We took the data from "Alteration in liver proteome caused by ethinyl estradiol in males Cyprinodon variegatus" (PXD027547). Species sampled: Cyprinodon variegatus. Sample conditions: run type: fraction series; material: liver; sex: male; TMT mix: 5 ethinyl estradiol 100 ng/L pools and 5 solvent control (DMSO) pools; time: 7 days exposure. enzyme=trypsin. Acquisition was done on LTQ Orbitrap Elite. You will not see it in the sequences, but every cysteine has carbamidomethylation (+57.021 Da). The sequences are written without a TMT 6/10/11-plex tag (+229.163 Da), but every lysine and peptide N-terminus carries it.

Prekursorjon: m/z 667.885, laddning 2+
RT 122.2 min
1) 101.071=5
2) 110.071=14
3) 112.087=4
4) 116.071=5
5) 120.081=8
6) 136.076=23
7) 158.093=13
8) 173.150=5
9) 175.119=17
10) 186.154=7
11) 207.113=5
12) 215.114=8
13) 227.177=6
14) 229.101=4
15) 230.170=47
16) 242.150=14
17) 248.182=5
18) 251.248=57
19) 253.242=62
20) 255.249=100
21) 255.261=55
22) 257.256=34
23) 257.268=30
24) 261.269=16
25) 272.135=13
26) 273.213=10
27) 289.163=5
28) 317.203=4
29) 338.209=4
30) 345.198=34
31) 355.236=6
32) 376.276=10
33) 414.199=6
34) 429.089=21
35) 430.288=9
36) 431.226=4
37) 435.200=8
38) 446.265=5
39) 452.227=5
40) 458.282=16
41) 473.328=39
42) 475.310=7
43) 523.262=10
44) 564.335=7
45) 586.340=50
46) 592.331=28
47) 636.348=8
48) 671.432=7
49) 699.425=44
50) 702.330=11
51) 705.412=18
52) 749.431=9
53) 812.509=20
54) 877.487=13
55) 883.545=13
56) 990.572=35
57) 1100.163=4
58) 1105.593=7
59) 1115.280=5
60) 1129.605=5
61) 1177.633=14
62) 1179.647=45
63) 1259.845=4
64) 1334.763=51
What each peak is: [(101.07, "imm. Q"), (112.09, "imm. R-NH3"), (136.08, "imm. Y"), (158.09, "y_1-NH3"), (175.12, "y_1"), (215.11, "y_2-NH3"), (230.17, "tag ion"), (272.14, "y_3-NH3"), (289.16, "y_3"), (317.20, "a_1"), (345.20, "b_1"), (355.24, "internal LQL"), (430.29, "a_2"), (435.20, "y_4-NH3"), (452.23, "y_4"), (458.28, "b_2"), (523.26, "y_5"), (586.34, "b_3"), (636.35, "y_6"), (671.43, "a_4"), (699.43, "b_4"), (749.43, "y_7"), (812.51, "b_5"), (877.49, "y_8"), (883.55, "b_6"), (990.57, "y_9"), (1334.76, "precursor")]
What it could be:
  DLQLLAYGGR: 99%
Explained intensity: 41% | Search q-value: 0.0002 | Taxon: Cyprinodon variegatus | Residues whose order the peaks leave open: none